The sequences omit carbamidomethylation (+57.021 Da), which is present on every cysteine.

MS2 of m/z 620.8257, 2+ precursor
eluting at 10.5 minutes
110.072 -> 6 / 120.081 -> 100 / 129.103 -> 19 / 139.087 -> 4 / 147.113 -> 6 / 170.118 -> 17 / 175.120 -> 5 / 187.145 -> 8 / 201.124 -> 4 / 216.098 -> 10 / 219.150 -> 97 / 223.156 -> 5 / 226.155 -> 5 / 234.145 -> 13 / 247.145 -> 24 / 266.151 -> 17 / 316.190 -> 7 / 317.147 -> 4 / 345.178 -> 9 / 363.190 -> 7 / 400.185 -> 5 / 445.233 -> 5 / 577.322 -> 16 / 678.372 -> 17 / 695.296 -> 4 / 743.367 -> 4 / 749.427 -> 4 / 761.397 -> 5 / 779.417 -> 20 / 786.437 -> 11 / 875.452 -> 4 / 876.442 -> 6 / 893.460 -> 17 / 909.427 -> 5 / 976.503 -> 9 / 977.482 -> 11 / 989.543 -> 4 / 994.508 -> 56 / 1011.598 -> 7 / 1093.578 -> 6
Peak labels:
  120.081 Imm-F
  129.103 y1-H2O
  147.113 y1
  201.124 internal VT
  216.098 internal TN
  219.150 a2
  234.145 y2
  247.145 b2
  316.190 internal TK[hydroxyisobutyryl]
  317.147 internal TNT
  345.178 y3-H2O
  363.190 y3
  445.233 internal TK[hydroxyisobutyryl]E
  577.322 y4
  678.372 y5
  779.417 y6
  875.452 y7-H2O
  876.442 y7-NH3
  893.460 y7
  976.503 y8-H2O
  977.482 y8-NH3
  994.508 y8
  1093.578 y9
ID: FVTNTTK[hydroxyisobutyryl]ESK
Probability correct: 0.90
Backbone bonds with an ion: 9 of 9
From protein: Haloacid dehalogenase-like hydrolase domain-containing protein 2 (Hdhd2, Q3UGR5)
Residues: 44-53
Organism: Mus musculus

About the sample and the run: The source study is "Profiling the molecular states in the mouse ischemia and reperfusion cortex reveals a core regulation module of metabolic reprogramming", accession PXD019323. Taxon: Mus musculus. The proteins underwent trypsin digestion. Instrument: Q Exactive Plus (fragmentation by HCD).